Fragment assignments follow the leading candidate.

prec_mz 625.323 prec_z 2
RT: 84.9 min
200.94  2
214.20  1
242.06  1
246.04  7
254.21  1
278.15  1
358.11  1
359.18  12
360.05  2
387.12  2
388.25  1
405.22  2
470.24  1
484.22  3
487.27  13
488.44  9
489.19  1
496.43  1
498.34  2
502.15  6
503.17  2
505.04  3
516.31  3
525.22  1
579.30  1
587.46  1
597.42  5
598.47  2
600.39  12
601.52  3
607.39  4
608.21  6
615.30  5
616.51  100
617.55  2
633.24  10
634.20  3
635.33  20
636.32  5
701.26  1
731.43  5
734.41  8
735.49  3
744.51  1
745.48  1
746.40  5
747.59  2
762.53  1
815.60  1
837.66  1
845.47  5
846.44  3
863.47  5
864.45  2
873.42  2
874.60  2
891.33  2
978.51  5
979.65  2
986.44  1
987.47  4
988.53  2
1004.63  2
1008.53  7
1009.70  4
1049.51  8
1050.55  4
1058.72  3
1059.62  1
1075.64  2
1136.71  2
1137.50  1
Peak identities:
246.04 y2 +AR
635.33 y5 +FEI
863.47 y7 +EV
978.51 y8 +D
1049.51 y9 +A
387.12 b4
516.31 b5 +E
615.30 b6 +V
891.33 b8 +FE
1004.63 b9 +I
1075.64 b10 +A
845.47 y7-H2O
597.42 b6-H2O
987.47 b9-NH3
359.18 y3 or a4
616.51 prec-H2O++
598.47 b6-H2O M+1
636.32 y5 M+1
864.45 y7 M+1
979.65 y8 M+1
988.53 b9-NH3 M+1
1050.55 y9 M+1
Possible identities:
  LSADEVFEIAR: 99%
Theoretical neutral mass: 1248.6350 Da
Cleavages seen: 8 of 10
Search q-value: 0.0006
Protein match: Ferredoxin-nitrite reductase (HNR31_003283, A0A7V9Z9K0)
Protein positions: 331-341
Species: Thermaerobacillus caldiproteolyticus
Order taken from the database: L1-S2, F7-E8

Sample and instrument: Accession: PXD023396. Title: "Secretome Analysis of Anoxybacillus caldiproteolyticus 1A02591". Organism of origin: Thermaerobacillus caldiproteolyticus. Conditions of this sample: strain: 1A02591; material: culture supernatant (secretome); medium: casein medium (0.3% casein, 0.2% yeast extract, artificial seawater, pH 7.5); time: 12 h growth at 55°C; extract: TCA/acetone precipitated proteins, trypsin digest; genome: JAEILW000000000. Cleaved with trypsin. Tandem mass spectra were obtained on LTQ Orbitrap Elite by means of CID fragmentation. Low-resolution MS/MS; allow 0.5 m/z on fragment masses.